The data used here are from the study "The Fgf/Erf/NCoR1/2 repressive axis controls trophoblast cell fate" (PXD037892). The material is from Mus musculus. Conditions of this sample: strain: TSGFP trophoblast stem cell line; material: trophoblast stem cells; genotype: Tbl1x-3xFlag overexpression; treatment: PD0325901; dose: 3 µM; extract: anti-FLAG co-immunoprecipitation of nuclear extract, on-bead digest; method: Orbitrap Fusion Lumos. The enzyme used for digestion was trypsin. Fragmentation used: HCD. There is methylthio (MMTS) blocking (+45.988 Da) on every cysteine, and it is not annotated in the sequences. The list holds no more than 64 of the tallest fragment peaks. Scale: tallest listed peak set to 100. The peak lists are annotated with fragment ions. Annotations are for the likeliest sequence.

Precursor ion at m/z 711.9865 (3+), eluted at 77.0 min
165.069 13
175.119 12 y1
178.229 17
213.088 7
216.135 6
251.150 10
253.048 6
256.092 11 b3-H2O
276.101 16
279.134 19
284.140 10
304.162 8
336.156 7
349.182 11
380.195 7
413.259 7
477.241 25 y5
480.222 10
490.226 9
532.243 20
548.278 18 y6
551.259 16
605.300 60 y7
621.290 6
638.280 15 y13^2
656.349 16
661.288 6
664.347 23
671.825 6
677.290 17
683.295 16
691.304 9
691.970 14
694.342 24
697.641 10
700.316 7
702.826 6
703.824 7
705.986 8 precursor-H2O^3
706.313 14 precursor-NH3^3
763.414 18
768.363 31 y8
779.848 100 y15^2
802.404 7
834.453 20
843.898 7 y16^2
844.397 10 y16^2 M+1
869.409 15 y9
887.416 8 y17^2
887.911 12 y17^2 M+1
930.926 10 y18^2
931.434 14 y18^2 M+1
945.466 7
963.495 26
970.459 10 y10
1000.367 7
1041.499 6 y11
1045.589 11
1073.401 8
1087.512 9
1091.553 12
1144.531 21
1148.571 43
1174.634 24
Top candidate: GSESSKPWPDATTYGAGSASR, carrying a sodium ion in place of a proton (+21.982 Da) at an undetermined site, 90%
Organism: Mus musculus
Observed mass: 2132.938 Da